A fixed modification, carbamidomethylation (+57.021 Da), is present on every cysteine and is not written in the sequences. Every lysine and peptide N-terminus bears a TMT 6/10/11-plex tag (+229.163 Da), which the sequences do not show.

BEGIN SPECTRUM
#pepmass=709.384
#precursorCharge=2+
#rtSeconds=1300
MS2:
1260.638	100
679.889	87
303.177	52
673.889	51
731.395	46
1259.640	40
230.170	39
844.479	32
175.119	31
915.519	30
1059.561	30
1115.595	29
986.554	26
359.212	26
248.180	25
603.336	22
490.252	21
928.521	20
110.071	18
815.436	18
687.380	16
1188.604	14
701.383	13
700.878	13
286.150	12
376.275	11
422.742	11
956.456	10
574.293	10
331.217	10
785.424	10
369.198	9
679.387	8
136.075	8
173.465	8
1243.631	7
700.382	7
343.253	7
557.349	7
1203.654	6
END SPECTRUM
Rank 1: EMLQLAAEQR - confident
Formula: C57[13C]4H105N16[15N]O19S | Calculated mass: 1416.7598 Da | Bond coverage: 9 of 9 | Protein: alcohol dehydrogenase (NADP(+)) (CTHT_0000590, G0RYU3) | Organism: Chaetomium thermophilum
Identified fragments: {"y1": 175.119, "whole tag": 230.170, "y2-NH3": 286.150, "y2": 303.177, "a1": 331.217, "b1": 359.212, "b2": 490.252, "y5": 574.293, "b3": 603.336, "y6": 687.380, "prec-H2O²⁺": 700.382, "prec-NH3²⁺": 700.878, "prec-NH3²⁺+i": 701.383, "b4": 731.395, "y7": 815.436, "b5": 844.479, "b6": 915.519, "y8": 928.521, "b7": 986.554, "y9": 1059.561, "b8": 1115.595}

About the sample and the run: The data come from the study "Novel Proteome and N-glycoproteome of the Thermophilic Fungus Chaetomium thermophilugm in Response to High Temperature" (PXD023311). The biological source of the sample is Thermochaetoides thermophila. Experimental condition: strain: CGMCC 3.17990; material: mycelium; medium: CCM medium; time: 3 days growth; temperature: 30, 50 and 55 °C mixed in one TMT set; fraction: 16. The proteins were cleaved with trypsin. Instrument = Q Exactive Plus; fragmentation = HCD.